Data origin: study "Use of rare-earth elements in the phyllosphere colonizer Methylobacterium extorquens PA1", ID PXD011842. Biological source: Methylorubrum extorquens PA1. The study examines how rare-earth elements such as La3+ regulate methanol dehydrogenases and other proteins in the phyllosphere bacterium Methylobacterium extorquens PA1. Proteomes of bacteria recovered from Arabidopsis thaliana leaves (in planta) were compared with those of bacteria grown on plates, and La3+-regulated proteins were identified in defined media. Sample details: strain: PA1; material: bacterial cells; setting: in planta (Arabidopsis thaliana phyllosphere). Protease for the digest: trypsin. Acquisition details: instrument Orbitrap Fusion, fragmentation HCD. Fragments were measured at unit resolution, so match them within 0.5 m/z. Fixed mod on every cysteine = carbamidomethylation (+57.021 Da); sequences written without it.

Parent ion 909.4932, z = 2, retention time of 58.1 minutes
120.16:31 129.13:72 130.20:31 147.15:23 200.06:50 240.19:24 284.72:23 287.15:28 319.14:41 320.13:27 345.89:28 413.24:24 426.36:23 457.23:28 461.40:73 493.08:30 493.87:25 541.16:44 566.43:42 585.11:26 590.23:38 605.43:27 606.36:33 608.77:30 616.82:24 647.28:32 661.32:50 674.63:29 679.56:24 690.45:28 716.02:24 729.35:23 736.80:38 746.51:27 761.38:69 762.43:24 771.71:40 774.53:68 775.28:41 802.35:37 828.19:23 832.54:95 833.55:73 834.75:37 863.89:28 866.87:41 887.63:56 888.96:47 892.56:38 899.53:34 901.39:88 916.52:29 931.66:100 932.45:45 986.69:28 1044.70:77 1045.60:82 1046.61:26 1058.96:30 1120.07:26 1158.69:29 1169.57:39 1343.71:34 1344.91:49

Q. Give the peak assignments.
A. 147.15 [y1 +K], 461.40 [y5], 690.45 [y7 +ND], 761.38 [y8 +A], 832.54 [y9 +A], 931.66 [y10 +V], 1044.70 [y11 +L], 1343.71 [y14 +DAI], 736.80 [y15++ +K], 661.32 [b7], 774.53 [b8 +I], 887.63 [b9 +L], 986.69 [b10 +V], 679.56 [b14++], 129.13 [y1-H2O], 746.51 [a8], 457.23 [b5-H2O or y10-H2O++], 120.16 [immonium F], 762.43 [y8 13C]

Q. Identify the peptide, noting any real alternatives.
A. {"AAGFKDAILVAANDGVGTK": "99%"}